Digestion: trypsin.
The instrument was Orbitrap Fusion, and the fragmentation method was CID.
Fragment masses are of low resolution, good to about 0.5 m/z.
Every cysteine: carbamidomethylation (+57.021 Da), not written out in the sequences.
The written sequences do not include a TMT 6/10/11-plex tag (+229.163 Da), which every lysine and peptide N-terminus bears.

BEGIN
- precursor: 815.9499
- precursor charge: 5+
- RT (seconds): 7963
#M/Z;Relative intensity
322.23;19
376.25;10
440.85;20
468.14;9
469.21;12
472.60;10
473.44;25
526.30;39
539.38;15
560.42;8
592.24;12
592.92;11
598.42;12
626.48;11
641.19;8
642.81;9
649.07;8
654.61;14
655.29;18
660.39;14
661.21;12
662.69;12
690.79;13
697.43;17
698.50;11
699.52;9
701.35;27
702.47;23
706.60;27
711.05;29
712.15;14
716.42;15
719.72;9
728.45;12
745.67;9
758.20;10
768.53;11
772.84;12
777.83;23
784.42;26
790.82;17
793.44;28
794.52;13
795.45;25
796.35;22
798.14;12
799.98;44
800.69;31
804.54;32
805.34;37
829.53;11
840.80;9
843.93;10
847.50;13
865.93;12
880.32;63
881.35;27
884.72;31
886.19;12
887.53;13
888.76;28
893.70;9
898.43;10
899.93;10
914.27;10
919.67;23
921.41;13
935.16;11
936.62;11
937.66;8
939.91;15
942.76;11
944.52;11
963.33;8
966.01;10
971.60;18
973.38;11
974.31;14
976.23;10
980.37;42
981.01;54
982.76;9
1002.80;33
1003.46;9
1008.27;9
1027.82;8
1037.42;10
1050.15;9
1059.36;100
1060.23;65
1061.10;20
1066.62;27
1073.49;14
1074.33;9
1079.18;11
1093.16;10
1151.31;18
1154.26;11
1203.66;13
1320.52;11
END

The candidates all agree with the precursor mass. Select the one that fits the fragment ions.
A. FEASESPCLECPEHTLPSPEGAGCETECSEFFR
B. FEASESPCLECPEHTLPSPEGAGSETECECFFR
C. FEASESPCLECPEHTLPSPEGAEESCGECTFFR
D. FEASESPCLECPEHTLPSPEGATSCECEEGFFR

Answer: D (FEASESPCLECPEHTLPSPEGATSCECEEGFFR). Ion matches (b and y): 15 for A, 14 for B, 13 for C and 21 for D.

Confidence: 99%
Explained peaks: [(322.23, "y2+"), (469.21, "y3+"), (526.30, "y4+"), (655.29, "y5+"), (784.42, "y6+"), (944.52, "y7+"), (1073.49, "y8+"), (1320.52, "y10+"), (980.37, "y17++"), (793.44, "b5+"), (880.32, "b6+"), (1002.80, "b15++"), (1059.36, "b16++"), (1151.31, "b18++"), (794.52, "b5+ 13C"), (881.35, "b6+ 13C"), (1074.33, "y8+ 13C")]